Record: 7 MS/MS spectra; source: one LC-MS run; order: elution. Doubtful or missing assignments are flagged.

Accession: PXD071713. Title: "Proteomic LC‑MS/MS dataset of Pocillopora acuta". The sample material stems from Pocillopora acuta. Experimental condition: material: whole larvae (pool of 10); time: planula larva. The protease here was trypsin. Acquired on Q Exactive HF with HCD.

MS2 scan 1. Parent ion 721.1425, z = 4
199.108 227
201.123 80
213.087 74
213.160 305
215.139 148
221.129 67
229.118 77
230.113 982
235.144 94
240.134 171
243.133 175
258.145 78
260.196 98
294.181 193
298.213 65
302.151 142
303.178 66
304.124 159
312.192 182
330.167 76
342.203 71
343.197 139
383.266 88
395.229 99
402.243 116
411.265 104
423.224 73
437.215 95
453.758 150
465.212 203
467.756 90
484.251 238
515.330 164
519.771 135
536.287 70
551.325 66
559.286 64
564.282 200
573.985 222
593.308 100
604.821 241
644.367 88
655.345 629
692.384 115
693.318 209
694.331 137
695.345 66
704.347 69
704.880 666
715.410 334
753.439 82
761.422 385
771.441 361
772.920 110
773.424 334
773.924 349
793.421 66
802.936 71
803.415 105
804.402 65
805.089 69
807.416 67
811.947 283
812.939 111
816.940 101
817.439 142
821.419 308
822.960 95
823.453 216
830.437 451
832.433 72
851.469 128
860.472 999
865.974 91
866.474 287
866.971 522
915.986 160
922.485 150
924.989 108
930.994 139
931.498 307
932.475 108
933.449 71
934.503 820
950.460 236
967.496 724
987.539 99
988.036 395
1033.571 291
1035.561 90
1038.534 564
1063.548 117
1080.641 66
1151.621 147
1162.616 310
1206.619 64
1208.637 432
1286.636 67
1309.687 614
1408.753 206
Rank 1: VLEKPGFYVEPTIVTGLAHDAEIVQR 99%
Mods: none
Bonds covered: 20 of 25
Precursor neutral mass: 2880.541 Da
Identified fragments:
303.178,y2 +QR
402.243,y3 +V
515.330,y4 +I
644.367,y5 +E
715.410,y6 +A
830.437,y7 +D
967.496,y8 +H
484.251,y8^2+
1038.534,y9 +A
519.771,y9^2+
1151.621,y10 +L
1208.637,y11 +G
604.821,y11^2+
1309.687,y12 +T
655.345,y12^2+
1408.753,y13 +V
704.880,y13^2+
761.422,y14^2+ +I
811.947,y15^2+ +T
860.472,y16^2+ +P
573.985,y16^3+
924.989,y17^2+ +E
213.160,b2 +VL
342.203,b3 +E
771.441,b7
934.503,b8 +Y
467.756,b8^2+
1033.571,b9 +V
1162.616,b10 +E
865.974,b16^2+
950.460,y8-17
802.936,y15-18^2+
851.469,y16-18^2+
915.986,y17-18^2+
199.108,int. PT
201.123,int. VT
215.139,int. TI
229.118,int. VE
240.134,int. EK-18
243.133,int. LE
258.145,int. EK
294.181,int. PTI-18
302.151,int. PGF
312.192,int. PTI
343.197,int. TGLA
437.215,int. LAHD
465.212,int. PGFY
564.282,int. PGFYV

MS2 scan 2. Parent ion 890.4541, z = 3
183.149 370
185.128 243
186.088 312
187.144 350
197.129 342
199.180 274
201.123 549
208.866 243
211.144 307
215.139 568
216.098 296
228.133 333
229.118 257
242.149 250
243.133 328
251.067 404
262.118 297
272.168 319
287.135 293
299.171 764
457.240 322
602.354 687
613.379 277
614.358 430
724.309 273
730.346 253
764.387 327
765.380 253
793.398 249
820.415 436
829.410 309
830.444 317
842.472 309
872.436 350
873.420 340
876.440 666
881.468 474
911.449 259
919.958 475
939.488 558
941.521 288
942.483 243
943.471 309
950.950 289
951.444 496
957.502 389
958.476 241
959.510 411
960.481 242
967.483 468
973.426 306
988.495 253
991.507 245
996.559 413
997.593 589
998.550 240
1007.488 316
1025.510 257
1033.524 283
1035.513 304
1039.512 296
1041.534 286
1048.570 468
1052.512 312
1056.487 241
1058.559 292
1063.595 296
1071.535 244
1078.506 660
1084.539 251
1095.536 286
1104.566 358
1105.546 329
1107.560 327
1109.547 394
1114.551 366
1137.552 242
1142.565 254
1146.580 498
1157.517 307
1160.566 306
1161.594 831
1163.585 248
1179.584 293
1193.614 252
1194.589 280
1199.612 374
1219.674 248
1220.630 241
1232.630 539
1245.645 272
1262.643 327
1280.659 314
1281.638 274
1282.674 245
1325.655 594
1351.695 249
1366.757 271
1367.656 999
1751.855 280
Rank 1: AVTNAFNISPGNTHVGFIVFSDYAK 90%
Mods: none
Bonds covered: 11 of 24
Precursor neutral mass: 2668.340 Da
Identified fragments:
730.346,y6
829.410,y7 +V
942.483,y8 +I
1146.580,y10 +GF
1245.645,y11 +V
1751.855,y16
876.440,y16^2+
919.958,y17^2+ +S
1033.524,y19^2+ +NI
1142.565,y21^2+ +AF
1199.612,y22^2+ +N
457.240,b5
201.123,y2-17
1071.535,y9-18
911.449,y17-17^2+
967.483,y18-18^2+
1035.513,b20-17^2+

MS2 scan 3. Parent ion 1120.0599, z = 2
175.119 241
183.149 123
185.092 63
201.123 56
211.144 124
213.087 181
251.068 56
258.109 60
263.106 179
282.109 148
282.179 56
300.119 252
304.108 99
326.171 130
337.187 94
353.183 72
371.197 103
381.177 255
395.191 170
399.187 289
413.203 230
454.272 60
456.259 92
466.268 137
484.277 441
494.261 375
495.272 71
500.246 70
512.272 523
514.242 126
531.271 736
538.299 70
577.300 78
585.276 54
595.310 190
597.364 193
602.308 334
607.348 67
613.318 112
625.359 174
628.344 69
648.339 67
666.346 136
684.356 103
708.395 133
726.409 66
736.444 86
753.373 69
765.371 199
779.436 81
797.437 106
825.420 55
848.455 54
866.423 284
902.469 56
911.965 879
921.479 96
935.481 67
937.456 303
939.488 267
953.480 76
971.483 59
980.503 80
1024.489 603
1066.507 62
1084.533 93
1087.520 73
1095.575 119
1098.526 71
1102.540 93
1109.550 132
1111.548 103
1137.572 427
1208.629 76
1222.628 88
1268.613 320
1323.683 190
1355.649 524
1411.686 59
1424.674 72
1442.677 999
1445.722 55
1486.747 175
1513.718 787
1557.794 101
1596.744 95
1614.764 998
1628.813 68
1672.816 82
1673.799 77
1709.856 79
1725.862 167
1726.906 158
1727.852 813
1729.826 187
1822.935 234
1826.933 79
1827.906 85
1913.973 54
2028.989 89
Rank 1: LPDSVLTASSMLSATYAPGMAR 50%; or IPDSVLTASSMLSATYAPGMAR 50%
Mass alone cannot separate the I and L versions.
Precursor neutral mass: 2238.105 Da
Identified fragments, taking the likeliest candidate:
175.119,y1 +R
531.271,y5
602.308,y6 +A
765.371,y7 +Y
866.423,y8 +T
937.456,y9 +A
1024.489,y10 +S
1137.572,y11 +L
1268.613,y12 +M
1355.649,y13 +S
1442.677,y14 +S
1513.718,y15 +A
1614.764,y16 +T
1727.852,y17 +L
2028.989,y20 +DSV
211.144,b2 +LP
326.171,b3 +D
413.203,b4 +S
512.272,b5 +V
625.359,b6 +L
726.409,b7 +T
797.437,b8 +A
1102.540,b11 +SSM
514.242,y5-17
585.276,y6-17
1424.674,y14-18
1596.744,y16-18
395.191,b4-18
494.261,b5-18
607.348,b6-18
708.395,b7-18
779.436,b8-18
1084.533,b11-18
183.149,a2
484.277,a5
597.364,a6
1111.548,prec-17^2+
185.092,int. PD-28
201.123,int. LS
213.087,int. PD
282.109,int. PDS-18
300.119,int. PDS
399.187,int. PDSV
613.318,int. PDSVLT

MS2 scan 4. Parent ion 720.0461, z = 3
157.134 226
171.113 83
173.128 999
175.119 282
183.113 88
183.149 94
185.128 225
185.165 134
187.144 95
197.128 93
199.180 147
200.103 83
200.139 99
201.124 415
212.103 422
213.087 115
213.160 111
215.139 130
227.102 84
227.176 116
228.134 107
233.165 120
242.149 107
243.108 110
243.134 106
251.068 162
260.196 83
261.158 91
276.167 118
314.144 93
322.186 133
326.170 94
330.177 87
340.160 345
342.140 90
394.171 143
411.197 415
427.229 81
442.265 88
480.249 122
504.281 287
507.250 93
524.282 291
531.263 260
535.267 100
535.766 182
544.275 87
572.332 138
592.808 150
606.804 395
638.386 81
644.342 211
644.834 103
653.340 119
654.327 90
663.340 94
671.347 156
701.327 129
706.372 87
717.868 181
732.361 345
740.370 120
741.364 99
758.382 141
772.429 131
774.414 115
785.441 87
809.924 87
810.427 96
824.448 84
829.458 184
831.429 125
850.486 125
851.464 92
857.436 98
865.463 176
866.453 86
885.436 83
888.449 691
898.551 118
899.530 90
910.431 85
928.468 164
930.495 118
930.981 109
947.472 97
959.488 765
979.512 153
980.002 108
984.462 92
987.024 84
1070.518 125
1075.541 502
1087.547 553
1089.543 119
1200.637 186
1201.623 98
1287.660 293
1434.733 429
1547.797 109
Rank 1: TVPNQAIFSIQAGVC(cam)HLFR 99%
Mods: carbamidomethylation on C15
Bonds covered: 15 of 18
Precursor neutral mass: 2157.116 Da
Identified fragments:
175.119,y1 +R
322.186,y2 +F
572.332,y4 +HL
732.361,y5 +C(cam)
831.429,y6 +V
888.449,y7 +G
959.488,y8 +A
480.249,y8^2+
1087.547,y9 +Q
544.275,y9^2+
1200.637,y10 +I
1287.660,y11 +S
644.342,y11^2+
1434.733,y12 +F
717.868,y12^2+
1547.797,y13 +I
774.414,y13^2+
809.924,y14^2+ +A
930.981,y16^2+ +NQ
979.512,y17^2+ +P
653.340,y17^3+
201.124,b2 +TV
1070.518,y9-17
535.766,y9-17^2+
183.113,b2-18
173.128,a2
157.134,int. AI-28
185.128,int. AI
197.128,int. VP
200.103,int. QA
212.103,int. PN
228.134,int. AGV
233.165,int. IF-28
242.149,int. IQ
243.108,int. NQ
261.158,int. IF
314.144,int. NQA
340.160,int. PNQ
411.197,int. PNQA
427.229,int. NQAI
524.282,int. PNQAI
671.347,int. PNQAIF
810.427,y14^2+ iso1

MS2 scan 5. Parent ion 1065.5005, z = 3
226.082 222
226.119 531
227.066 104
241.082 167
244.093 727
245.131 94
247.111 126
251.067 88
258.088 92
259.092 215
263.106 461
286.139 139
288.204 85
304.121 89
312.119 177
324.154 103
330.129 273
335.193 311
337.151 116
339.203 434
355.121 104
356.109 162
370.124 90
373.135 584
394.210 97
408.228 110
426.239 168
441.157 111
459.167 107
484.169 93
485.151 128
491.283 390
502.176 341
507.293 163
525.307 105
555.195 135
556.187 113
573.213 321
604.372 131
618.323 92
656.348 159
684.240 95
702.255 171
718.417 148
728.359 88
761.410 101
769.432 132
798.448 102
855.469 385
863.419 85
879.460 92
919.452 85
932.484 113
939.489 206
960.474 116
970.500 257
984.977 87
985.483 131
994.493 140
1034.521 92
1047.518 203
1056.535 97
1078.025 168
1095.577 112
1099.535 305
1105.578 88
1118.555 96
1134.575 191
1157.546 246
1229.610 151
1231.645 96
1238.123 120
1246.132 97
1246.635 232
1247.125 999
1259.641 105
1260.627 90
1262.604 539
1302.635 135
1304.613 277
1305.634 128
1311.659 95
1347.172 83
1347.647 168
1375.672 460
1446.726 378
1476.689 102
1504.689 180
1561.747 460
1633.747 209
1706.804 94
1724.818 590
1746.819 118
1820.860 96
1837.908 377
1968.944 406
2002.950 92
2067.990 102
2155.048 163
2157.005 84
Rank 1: NEEEAEPQLSVMLYDALYEDHNIGVSTK 99%
Mods: none
Bonds covered: 22 of 27
Precursor neutral mass: 3193.480 Da
Identified fragments:
335.193,y3 +STK
491.283,y5 +GV
604.372,y6 +I
718.417,y7 +N
855.469,y8 +H
970.500,y9 +D
1099.535,y10 +E
1262.604,y11 +Y
1375.672,y12 +L
1446.726,y13 +A
1561.747,y14 +D
1724.818,y15 +Y
1837.908,y16 +L
919.452,y16^2+
1968.944,y17 +M
984.977,y17^2+
2067.990,y18 +V
1034.521,y18^2+
2155.048,y19 +S
1078.025,y19^2+
1134.575,y20^2+ +L
1247.125,y22^2+ +PQ
1311.659,y23^2+ +E
1347.172,y24^2+ +A
244.093,b2 +NE
373.135,b3 +E
502.176,b4 +E
573.213,b5 +A
702.255,b6 +E
1633.747,b14
1706.804,y15-18
1820.860,y16-17
1238.123,y22-18^2+
1302.635,y23-18^2+
226.082,b2-18
227.066,b2-17
355.121,b3-18
356.109,b3-17
484.169,b4-18
485.151,b4-17
555.195,b5-18
556.187,b5-17
684.240,b6-18
226.119,int. PQ
241.082,int. EE-18
245.131,int. ML
259.092,int. EE
312.119,int. EEA-18
330.129,int. EEA
339.203,int. PQL
426.239,int. PQLS
525.307,int. PQLSV
656.348,int. PQLSVM
985.483,y17^2+ iso1

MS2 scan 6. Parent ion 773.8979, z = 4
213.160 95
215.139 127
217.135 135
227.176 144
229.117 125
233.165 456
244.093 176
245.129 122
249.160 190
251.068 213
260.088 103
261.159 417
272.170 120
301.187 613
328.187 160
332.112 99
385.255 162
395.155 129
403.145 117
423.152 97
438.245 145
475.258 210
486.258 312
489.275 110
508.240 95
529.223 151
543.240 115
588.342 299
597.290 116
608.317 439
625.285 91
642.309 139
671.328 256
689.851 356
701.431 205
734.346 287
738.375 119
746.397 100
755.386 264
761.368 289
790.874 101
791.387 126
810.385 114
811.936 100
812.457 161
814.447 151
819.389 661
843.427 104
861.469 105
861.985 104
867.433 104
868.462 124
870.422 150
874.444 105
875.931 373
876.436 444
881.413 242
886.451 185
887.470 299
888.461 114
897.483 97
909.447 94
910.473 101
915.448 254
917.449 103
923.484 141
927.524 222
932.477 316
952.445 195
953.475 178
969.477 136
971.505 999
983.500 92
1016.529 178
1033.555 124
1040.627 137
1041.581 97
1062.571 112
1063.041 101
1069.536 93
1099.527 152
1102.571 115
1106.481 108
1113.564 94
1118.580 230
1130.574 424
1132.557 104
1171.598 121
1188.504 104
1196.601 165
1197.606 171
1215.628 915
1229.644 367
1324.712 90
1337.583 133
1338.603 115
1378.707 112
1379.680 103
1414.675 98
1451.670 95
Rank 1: FLVDIIGEENVLLGSDYPFPLGEHHPGK 99%
Mods: none
Bonds covered: 18 of 27
Precursor neutral mass: 3091.562 Da
Identified fragments:
301.187,y3 +PGK
438.245,y4 +H
761.368,y7 +GEH
874.444,y8 +L
971.505,y9 +P
486.258,y9^2+
1118.580,y10 +F
1215.628,y11 +P
608.317,y11^2+
1378.707,y12 +Y
689.851,y12^2+
790.874,y14^2+ +SD
819.389,y15^2+ +G
875.931,y16^2+ +L
932.477,y17^2+ +L
1196.601,y22^2+
261.159,b2 +FL
475.258,b4 +VD
588.342,b5 +I
701.431,b6 +I
1016.529,b9 +GEE
1130.574,b10 +N
1229.644,b11 +V
1197.606,y11-18
810.385,y15-18^2+
1113.564,b10-17
1324.712,b12-18
233.165,a2
217.135,int. PF-28
227.176,int. II
229.117,int. DI
244.093,int. EN
245.129,int. PF
260.088,int. GSD
328.187,int. LVD
423.152,int. GSDY
671.328,int. PLGEHH
876.436,y16^2+ iso1
Likely co-fragmented peptide: LVGEGEFMDQLFAFGNEGTTR (3+), giving b2 213.160, y7 734.346, y8 881.413, y9 952.445, b10 1106.481

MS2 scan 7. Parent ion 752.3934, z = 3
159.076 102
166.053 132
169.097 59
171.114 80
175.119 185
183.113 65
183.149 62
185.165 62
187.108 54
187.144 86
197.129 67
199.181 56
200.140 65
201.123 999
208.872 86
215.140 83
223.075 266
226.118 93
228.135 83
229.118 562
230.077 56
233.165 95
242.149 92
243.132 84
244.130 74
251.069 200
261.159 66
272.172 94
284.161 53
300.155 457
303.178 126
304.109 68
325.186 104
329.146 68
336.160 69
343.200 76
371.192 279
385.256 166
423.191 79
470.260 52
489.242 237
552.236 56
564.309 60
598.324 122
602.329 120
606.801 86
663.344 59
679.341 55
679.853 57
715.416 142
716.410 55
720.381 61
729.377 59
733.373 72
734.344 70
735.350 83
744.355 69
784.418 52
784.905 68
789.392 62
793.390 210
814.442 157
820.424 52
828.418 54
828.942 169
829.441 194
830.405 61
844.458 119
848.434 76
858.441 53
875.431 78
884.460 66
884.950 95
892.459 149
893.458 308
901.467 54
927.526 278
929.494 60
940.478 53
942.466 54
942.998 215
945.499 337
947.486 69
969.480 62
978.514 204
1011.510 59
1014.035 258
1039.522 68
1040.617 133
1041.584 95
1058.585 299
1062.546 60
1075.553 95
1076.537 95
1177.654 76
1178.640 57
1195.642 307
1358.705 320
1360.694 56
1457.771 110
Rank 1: DIAAVEAQVYHLTELLGEQR 99%
Mods: none
Bonds covered: 16 of 19
Precursor neutral mass: 2254.158 Da
Identified fragments:
175.119,y1 +R
303.178,y2 +Q
489.242,y4 +GE
602.329,y5 +L
715.416,y6 +L
844.458,y7 +E
945.499,y8 +T
1058.585,y9 +L
1195.642,y10 +H
598.324,y10^2+
1358.705,y11 +Y
679.853,y11^2+
1457.771,y12 +V
828.942,y14^2+ +AQ
893.458,y15^2+ +E
942.998,y16^2+ +V
978.514,y17^2+ +A
1014.035,y18^2+ +A
229.118,b2 +DI
300.155,b3 +A
371.192,b4 +A
470.260,b5 +V
720.381,y12-18^2+
784.418,y13-18^2+
784.905,y13-17^2+
820.424,y14-17^2+
884.460,y15-18^2+
884.950,y15-17^2+
201.123,a2
343.200,a4
171.114,int. AV
187.144,int. LT-28
197.129,int. LT-18
200.140,int. QV-28
215.140,int. LT
228.135,int. QV
242.149,int. AAV
243.132,int. EL
329.146,int. EAQ
829.441,y14^2+ iso1